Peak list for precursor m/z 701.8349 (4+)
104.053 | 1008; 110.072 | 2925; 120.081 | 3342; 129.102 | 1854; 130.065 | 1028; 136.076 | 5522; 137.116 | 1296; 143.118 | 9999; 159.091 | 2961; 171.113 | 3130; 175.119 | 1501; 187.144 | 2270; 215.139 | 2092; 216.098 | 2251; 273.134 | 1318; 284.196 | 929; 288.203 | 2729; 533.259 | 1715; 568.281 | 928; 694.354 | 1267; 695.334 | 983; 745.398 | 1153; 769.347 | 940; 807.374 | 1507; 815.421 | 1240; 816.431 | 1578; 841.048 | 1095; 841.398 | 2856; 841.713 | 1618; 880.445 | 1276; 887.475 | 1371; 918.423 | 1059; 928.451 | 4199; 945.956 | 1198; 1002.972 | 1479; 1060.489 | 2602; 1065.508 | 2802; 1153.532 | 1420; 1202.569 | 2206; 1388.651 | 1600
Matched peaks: {"175.119": "y1", "288.203": "y2", "694.354": "y5", "928.451": "y7", "1065.508": "y8", "533.259": "y8++", "1202.569": "y9", "1388.651": "y10", "815.421": "y12++", "1002.972": "y15++", "1060.489": "y16++", "1153.532": "y17++", "769.347": "y17+++", "807.374": "y18+++", "841.048": "y19+++", "171.113": "b2", "284.196": "b3", "143.118": "a2", "187.144": "internal IT-CO", "215.139": "internal IT", "216.098": "internal TN", "104.053": "imm(M)", "110.072": "imm(H)", "120.081": "imm(F)", "136.076": "imm(Y)", "159.091": "imm(W)"}
Assignment: GIITNWDDMEKIWHHSFYNELR (0.99)
Monoisotopic mass: 2803.3177 Da
Precursor error: -2.6 ppm
Bonds covered: 14 of 21
Order taken from the database: G1-I2, D8-E10, K11-I12, S16-F17, Y18-E20

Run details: Material from Homo sapiens was analysed. Which fragmentation method? HCD.